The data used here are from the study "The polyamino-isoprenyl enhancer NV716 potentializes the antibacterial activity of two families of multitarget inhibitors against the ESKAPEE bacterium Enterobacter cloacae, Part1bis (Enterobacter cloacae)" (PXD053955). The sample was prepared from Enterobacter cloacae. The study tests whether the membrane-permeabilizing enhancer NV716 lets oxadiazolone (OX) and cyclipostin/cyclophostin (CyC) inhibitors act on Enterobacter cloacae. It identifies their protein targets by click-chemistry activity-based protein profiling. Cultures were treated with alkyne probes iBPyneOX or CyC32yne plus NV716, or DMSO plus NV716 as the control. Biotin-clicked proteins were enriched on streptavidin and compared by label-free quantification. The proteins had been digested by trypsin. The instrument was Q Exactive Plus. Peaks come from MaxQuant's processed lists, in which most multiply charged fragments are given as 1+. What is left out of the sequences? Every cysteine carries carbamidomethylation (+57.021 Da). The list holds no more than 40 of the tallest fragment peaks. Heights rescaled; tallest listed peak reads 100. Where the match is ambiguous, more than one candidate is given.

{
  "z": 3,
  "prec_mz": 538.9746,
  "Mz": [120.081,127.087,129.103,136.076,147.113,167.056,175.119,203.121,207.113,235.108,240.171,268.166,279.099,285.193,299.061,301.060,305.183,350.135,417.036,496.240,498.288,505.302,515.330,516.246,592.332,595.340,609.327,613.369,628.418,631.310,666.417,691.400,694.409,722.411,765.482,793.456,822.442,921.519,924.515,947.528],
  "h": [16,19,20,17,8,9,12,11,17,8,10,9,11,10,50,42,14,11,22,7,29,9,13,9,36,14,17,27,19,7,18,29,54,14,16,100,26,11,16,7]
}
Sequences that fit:
* LRPMPVVMVSSLTGK - high, 99%
Theoretical neutral mass: 1613.8997 Da; Backbone bonds with an ion: 9 of 14; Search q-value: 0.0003; Observed mass: 1613.902 Da; Stretches of unproven order: L1-M4, S11-L12, T13-G14
Ions assigned: b6 at 694.409, y6 at 592.332, b4 at 498.288, y7 at 691.400, y8 at 822.442, y1-H2O at 129.103, b2-NH3++ at 127.087, a6 at 666.417, b8 at 924.515, y3 at 305.183, b5 at 595.340, b3-H2O++ at 175.119, y9 at 921.519, y5 at 505.302, y1 at 147.113